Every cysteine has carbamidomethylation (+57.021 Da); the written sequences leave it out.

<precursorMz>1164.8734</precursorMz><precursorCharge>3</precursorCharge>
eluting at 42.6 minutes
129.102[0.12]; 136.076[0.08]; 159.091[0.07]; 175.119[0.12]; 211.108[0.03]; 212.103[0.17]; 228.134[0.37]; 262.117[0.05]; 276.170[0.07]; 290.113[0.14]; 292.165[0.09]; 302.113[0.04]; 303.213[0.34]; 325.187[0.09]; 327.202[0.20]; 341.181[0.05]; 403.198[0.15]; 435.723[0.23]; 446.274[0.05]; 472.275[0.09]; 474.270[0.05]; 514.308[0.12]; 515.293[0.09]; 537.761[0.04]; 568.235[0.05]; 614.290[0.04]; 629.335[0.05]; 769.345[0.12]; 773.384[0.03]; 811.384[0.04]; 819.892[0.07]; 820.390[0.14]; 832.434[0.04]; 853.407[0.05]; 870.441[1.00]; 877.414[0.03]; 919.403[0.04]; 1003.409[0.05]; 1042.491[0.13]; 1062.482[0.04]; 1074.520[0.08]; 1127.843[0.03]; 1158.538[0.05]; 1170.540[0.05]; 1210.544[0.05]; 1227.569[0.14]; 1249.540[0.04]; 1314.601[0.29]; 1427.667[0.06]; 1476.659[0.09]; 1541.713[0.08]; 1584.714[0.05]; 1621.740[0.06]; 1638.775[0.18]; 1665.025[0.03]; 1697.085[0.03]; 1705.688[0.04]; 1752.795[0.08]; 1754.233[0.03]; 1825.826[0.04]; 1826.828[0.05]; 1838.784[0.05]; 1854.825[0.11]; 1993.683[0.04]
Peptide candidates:
* LNVFKNDQDTWDYTNPNLSGQGDPGSNPN[+0.9840]KR	favoured
* LNVFKNDQDTWDYTNPNLSGQGDPGSN[+0.9840]PNKR	outside chance
The doubt is over which residue is modified.
Source protein: Heterogeneous nuclear ribonucleoprotein L (HNRNPL, P14866); Protein positions: 273-303; Organism: Homo sapiens; Observed mass: 3491.598 Da
Assignments (top candidate): y1 (175.119) | y2 (303.213) | y4 (515.293) | y5 (629.335) | y7 (773.384) | y8 (870.441) | y8^2 (435.723) | y10 (1042.491) | y11 (1170.540) | y12 (1227.569) | y12^2 (614.290) | y13 (1314.601) | y15 (1541.713) | y16 (1638.775) | y16^2 (819.892) | b2 (228.134) | b3 (327.202) | b4 (474.270) | b9 (1074.520) | b9^2 (537.761) | b12 (1476.659) | b15 (1854.825) | y8-NH3 (853.407) | y12-NH3 (1210.544) | b2-NH3 (211.108) | b10-NH3 (1158.538) | b13-H2O (1621.740) | b15-NH3^2 (919.403) | a4 (446.274) | a15 (1826.828) | internal NP (212.103) | internal FK (276.170) | internal WD (302.113) | internal PNL (325.187) | internal PN[+0.9840]K (341.181) | internal PGSNPN[+0.9840] (568.235) | imm(Y) (136.076) | imm(W) (159.091)

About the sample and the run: Sample origin: Homo sapiens. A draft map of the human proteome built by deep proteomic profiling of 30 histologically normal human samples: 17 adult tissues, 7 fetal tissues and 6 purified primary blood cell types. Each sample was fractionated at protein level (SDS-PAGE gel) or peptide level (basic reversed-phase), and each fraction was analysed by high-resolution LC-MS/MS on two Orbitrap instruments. Sample details: clinical group: histologically normal; time: fetal; material: testis; extract: basic reversed-phase peptide fractionation; method: basic reversed-phase fractionation, LTQ Orbitrap Elite; fraction: 08. Protein cleavage by trypsin. Method used for fragmentation: HCD.